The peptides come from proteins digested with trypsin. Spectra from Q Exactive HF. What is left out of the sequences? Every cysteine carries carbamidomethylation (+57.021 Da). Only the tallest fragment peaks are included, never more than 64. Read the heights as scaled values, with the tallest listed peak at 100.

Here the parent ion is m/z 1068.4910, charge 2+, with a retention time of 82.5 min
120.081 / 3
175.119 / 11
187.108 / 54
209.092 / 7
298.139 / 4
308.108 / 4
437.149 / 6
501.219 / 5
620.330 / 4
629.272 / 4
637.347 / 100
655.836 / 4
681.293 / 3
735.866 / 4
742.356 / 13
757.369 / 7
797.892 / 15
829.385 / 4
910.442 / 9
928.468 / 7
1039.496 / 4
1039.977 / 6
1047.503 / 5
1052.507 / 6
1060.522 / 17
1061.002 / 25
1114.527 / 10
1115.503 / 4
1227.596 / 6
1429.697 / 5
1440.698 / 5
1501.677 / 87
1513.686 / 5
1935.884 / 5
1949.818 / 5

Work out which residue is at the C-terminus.
A, alanine.

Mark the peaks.
imm F	120.081
y2	187.108
y3-18	298.139
int. CFE	437.149
b4	501.219
b5	629.272
b12-18^2+	655.836
b6	742.356
b14^2+	757.369
b7	829.385
b8-18	910.442
b8	928.468
b10	1114.527
b11	1227.596

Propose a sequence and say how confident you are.
AYHEQISVGEITNACFEPA
Certainty: confident, 99%
Close rivals: none found